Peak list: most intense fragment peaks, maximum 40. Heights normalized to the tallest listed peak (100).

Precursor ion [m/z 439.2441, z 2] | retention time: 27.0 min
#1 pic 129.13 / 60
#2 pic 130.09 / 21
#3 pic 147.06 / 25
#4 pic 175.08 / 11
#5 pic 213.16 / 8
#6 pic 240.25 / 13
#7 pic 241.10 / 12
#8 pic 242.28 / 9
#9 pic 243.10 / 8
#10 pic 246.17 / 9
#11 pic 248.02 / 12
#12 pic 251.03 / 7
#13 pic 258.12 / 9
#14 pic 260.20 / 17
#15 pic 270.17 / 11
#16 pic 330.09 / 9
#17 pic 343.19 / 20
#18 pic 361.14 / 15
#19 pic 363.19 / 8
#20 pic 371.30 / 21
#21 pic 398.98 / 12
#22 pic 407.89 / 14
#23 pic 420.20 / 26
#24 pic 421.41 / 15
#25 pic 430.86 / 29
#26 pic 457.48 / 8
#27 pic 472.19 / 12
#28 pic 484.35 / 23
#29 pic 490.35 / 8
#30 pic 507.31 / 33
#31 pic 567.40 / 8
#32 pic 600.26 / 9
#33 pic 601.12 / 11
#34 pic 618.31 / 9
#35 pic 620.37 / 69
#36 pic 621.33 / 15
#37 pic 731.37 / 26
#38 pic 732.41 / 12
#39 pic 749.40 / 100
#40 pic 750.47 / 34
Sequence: KELSC[Carbamidomethyl]IK, 99%
PTMs: carbamidomethylation on C5; Monoisotopic mass: 876.4739 Da; Matched intensity: 61%; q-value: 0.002; Observed mass: 876.474 Da
Peaks accounted for:
#1 pic 129.13 / 60 y1-H2O
#2 pic 130.09 / 21 unknown
#3 pic 147.06 / 25 y1
#4 pic 175.08 / 11 unknown
#5 pic 213.16 / 8 unknown
#6 pic 240.25 / 13 unknown
#7 pic 241.10 / 12 unknown
#8 pic 242.28 / 9 unknown
#9 pic 243.10 / 8 unknown
#10 pic 246.17 / 9 unknown
#11 pic 248.02 / 12 unknown
#12 pic 251.03 / 7 unknown
#13 pic 258.12 / 9 b2
#14 pic 260.20 / 17 y2
#15 pic 270.17 / 11 unknown
#16 pic 330.09 / 9 unknown
#17 pic 343.19 / 20 a3
#18 pic 361.14 / 15 unknown
#19 pic 363.19 / 8 unknown
#20 pic 371.30 / 21 b3
#21 pic 398.98 / 12 unknown
#22 pic 407.89 / 14 unknown
#23 pic 420.20 / 26 y3
#24 pic 421.41 / 15 unknown
#25 pic 430.86 / 29 unknown
#26 pic 457.48 / 8 unknown
#27 pic 472.19 / 12 unknown
#28 pic 484.35 / 23 unknown
#29 pic 490.35 / 8 unknown
#30 pic 507.31 / 33 y4
#31 pic 567.40 / 8 unknown
#32 pic 600.26 / 9 b5-H2O
#33 pic 601.12 / 11 unknown
#34 pic 618.31 / 9 b5
#35 pic 620.37 / 69 y5
#36 pic 621.33 / 15 y5 isotope
#37 pic 731.37 / 26 b6
#38 pic 732.41 / 12 unknown
#39 pic 749.40 / 100 y6
#40 pic 750.47 / 34 y6 isotope

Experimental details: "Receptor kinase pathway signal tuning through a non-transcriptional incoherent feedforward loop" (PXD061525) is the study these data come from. The sample was taken from Arabidopsis thaliana. The study asks how CLE45 peptide signalling through the receptor kinase BAM3 regulates its downstream effector MAKR5 in Arabidopsis vascular development. MAKR5-GFP was immunoprecipitated from wild-type or bam3-2 backgrounds after mock or CLE45 treatment in three experiments (roots, seedlings, VISUAL-assay cotyledons). Interactors and MAKR5 phosphorylation were analysed by LC-MS/MS. Experimental condition: treatment: CLE45 peptide; material: roots; dose: 20 nM; time: 3 h treatment; extract: anti-GFP immunoprecipitate, gel lane 15-250 kDa. Peptides were produced with trypsin as the protease. Source instrument: Orbitrap Fusion. Expect fragment mass errors of up to 0.5 m/z.